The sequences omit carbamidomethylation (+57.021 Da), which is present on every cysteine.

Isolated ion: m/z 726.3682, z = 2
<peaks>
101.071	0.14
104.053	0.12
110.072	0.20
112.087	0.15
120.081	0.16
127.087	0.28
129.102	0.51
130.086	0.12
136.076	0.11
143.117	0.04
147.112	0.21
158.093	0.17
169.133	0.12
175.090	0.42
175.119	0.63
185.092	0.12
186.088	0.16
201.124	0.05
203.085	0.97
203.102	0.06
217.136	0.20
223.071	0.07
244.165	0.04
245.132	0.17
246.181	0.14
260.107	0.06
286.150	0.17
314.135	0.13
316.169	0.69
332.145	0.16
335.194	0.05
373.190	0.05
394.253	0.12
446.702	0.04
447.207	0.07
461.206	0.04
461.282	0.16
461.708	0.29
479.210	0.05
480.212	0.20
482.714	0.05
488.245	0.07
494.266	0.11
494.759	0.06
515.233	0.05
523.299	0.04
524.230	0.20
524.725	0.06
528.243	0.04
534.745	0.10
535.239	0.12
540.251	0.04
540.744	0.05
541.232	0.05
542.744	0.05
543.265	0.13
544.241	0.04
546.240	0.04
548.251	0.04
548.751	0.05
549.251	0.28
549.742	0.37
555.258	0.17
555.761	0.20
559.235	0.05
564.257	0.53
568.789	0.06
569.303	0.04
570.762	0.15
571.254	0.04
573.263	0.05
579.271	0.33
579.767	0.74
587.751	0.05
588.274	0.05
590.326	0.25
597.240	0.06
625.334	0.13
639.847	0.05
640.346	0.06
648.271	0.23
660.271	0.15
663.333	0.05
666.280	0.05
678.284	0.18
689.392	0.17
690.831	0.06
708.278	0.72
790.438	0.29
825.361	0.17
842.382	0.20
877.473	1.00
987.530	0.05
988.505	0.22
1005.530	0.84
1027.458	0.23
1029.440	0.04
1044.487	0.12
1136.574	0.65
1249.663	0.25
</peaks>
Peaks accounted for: 175.119 (y1 +R) | 461.282 (y4 +SAK) | 590.326 (y5 +E) | 689.392 (y6 +V) | 790.438 (y7 +T) | 877.473 (y8 +S) | 1005.530 (y9 +Q) | 1136.574 (y10 +M) | 568.789 (y10^2) | 1249.663 (y11 +L) | 625.334 (y11^2) | 203.085 (b2 +AM) | 316.169 (b3 +L) | 447.207 (b4 +M) | 158.093 (y1-NH3) | 987.530 (y9-H2O) | 988.505 (y9-NH3) | 494.266 (y9-H2O^2) | 494.759 (y9-NH3^2) | 175.090 (a2) | 373.190 (int. LMQ) | 101.071 (immonium Q) | 104.053 (immonium M) | 112.087 (immonium R-NH3)
Candidate: AMLMQSTVESAKR [99%]
Matched intensity: 42%
Bond coverage: 9 of 12
Stretches of unproven order: A1-M2, S10-K12

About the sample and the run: Organism of origin: Homo sapiens. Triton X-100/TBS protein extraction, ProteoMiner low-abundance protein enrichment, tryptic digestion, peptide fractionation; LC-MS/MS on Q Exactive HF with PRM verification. Dissociation method: HCD.